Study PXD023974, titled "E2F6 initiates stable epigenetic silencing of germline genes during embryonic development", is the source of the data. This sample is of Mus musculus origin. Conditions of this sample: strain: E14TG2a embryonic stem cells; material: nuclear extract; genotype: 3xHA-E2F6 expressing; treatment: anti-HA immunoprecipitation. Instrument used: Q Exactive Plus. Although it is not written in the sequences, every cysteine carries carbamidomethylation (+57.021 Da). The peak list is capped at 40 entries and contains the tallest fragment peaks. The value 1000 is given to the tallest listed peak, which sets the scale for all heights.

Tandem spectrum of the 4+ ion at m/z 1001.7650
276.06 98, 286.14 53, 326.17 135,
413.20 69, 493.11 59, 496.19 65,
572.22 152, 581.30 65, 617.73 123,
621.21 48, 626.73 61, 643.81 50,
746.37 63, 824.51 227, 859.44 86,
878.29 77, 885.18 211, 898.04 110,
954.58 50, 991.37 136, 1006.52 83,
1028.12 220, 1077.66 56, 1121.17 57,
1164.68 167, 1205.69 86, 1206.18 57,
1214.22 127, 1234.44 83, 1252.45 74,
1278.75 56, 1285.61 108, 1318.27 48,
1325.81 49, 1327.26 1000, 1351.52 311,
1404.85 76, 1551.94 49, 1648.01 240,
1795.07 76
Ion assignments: 1325.81: y12; 1648.01: y15; 824.51: y15^2; 1795.07: y16; 898.04: y16^2; 954.58: y17^2; 1028.12: y18^2; 1077.66: y19^2; 1121.17: y20^2; 1164.68: y21^2; 1214.22: y22^2; 1278.75: y23^2; 1327.26: y24^2; 885.18: y24^3; 276.06: b2; 493.11: b4; 621.21: b5; 878.29: b7; 991.37: b8; 496.19: b8^2; 1252.45: b10; 626.73: b10^2; 1351.52: b11; 1205.69: y22-NH3^2; 1318.27: y24-H2O^2; 1234.44: b10-H2O; 617.73: b10-H2O^2; 326.17: int VPE; 413.20: int PEVS; 1206.18: y22-NH3^2 M+1
Possible peptides: {"DCGCKPCICTVPEVSSVFIFPPKPKDVLTITLTPK": "99%"}
Modifications: only the fixed ones; Molecular formula: C179H291N43O52S4; Monoisotopic mass: 4003.0331 Da; Matched intensity: 84%; Taxon: Mus musculus; Measured neutral mass: 4003.031 Da